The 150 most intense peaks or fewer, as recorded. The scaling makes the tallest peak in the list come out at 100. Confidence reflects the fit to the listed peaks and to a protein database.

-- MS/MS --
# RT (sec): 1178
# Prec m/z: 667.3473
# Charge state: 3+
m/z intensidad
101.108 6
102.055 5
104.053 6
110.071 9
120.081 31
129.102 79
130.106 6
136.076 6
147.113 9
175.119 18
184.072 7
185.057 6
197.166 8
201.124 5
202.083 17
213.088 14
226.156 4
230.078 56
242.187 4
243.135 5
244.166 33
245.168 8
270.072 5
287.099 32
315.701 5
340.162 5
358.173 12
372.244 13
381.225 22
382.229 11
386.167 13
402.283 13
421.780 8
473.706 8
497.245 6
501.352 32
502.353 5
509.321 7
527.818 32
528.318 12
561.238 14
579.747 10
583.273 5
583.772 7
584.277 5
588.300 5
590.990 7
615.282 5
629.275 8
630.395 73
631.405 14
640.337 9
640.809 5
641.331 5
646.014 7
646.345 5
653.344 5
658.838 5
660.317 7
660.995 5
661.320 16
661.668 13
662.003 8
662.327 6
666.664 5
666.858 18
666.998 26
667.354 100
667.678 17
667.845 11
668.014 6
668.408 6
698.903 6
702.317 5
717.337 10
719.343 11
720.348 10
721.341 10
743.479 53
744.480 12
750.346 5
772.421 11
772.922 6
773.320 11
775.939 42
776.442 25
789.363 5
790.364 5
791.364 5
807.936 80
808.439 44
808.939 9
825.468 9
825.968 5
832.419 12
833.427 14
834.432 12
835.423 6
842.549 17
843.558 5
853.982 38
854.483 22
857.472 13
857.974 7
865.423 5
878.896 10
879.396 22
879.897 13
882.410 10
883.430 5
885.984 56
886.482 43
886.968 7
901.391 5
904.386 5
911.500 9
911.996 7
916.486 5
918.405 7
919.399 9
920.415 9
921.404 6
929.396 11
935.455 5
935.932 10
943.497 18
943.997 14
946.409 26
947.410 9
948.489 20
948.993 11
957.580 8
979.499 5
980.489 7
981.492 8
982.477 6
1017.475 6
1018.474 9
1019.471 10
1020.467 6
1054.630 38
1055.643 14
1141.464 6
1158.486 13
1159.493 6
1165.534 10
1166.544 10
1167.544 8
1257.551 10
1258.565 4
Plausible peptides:
- NDGVAM(ox)RADPDVIEVVKR	99%
Modified residues: oxidation on M6
Calculated monoisotopic mass: 1999.0157 Da
Precursor error: +2.2 ppm
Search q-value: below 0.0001
Protein: Methyl-coenzyme M reductase subunit gamma (mcrG, Q6LWZ6)
Residues: 223-240
Organism: Methanococcus maripaludis
Precursor neutral mass: 1999.020 Da
Fragment assignments:
ion	m/z
immonium K	101.108
immonium E	102.055
immonium M	104.053
y1	175.119
a2	202.083
DP internal	213.088
b2	230.078
IE internal	243.135
b3-NH3	270.072
b3	287.099
y5++	315.701
a4	358.173
y6++	372.244
b4	386.167
y3	402.283
y7++	421.780
b9++	473.706
y4	501.352
y4 iso1	502.353
y9++	527.818
y9++ iso1	528.318
b11++	579.747
y16+++	590.990
y5	630.395
precursor-CH4SO+++	646.014
precursor-CH4SO+++ iso1	646.345
precursor-NH3+++	661.668
precursor-NH3+++ iso1	662.003
y12++	698.903
y6	743.479
y6 iso1	744.480
b14++	750.346
y13++	772.421
y13++ iso1	772.922
y14-CH4SO++	775.939
y14-CH4SO++ iso1	776.442
y14++	807.936
y14++ iso1	808.439
y14++ iso2	808.939
y15-CH4SO++	825.468
y15-CH4SO++ iso1	825.968
y7	842.549
y7 iso1	843.558
y16-CH4SO++	853.982
y16-CH4SO++ iso1	854.483
y15++	857.472
y15++ iso1	857.974
b9-CH4SO	882.410
y16++	885.984
y16++ iso1	886.482
y17-CH4SO++	911.500
y17-CH4SO++ iso1	911.996
y17++	943.497
y17++ iso1	943.997
b9	946.409
b9 iso1	947.410
y8	957.580
y9	1054.630
b11-NH3	1141.464
b11	1158.486
b11 iso1	1159.493
b12	1257.551
b12 iso1	1258.565

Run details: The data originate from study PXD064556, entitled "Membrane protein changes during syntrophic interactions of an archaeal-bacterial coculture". The study's record names Nitratidesulfovibrio vulgaris str. Hildenborough and Methanococcus maripaludis S2. Recorded for this sample: treatment: monoculture; material: whole cells; medium: CCMA medium, anaerobic, 37 °C; time: stationary phase. The protease here was trypsin. Fragmentation by HCD; spectra measured on Orbitrap Exploris 480.